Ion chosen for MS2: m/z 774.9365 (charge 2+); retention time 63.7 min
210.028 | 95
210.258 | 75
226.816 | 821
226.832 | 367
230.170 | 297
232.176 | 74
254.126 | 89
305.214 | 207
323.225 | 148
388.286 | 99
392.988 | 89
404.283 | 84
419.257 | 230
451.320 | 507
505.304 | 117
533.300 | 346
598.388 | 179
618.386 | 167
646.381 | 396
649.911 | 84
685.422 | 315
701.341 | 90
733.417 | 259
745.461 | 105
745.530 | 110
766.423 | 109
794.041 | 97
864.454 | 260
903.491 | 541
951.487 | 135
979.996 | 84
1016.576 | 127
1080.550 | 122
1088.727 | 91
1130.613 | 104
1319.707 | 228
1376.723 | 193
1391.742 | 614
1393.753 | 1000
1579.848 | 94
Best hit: [TMTpro]-NNISMSFK[TMTpro]
Confidence: 99%
Mods: a TMTpro tag on the N-terminus and a TMTpro tag on K8
Formula: C56[13C]14H115N13[15N]4O19S
Calculated monoisotopic mass: 1547.8627 Da
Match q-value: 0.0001
Taxon: Bdellovibrio bacteriovorus
Stretches of unproven order: none
Ion assignments:
* 903.491 = y5+
* 451.320 = y1+
* 646.381 = b3+
* 533.300 = b2+
* 685.422 = y3+
* 864.454 = b5+
* 733.417 = b4+
* 419.257 = b1+
* 305.214 = tag ion
* 598.388 = y2+
* 618.386 = a3+
* 951.487 = b6+
* 1016.576 = y6+
* 1080.550 = b7-H2O+
* 505.304 = a2+
* 766.423 = p-NH3++
* 1130.613 = y7+

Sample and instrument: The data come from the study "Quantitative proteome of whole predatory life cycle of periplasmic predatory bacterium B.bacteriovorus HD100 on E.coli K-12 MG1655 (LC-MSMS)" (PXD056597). The sample analysed here came from Bdellovibrio bacteriovorus HD100. Conditions of this sample: strain: HD100 and K-12 MG1655; material: cell pellet; genotype: wild type; medium: Ca/HEPES buffer. Digestion enzyme: trypsin. Mass spectrometer used: Orbitrap Fusion Lumos.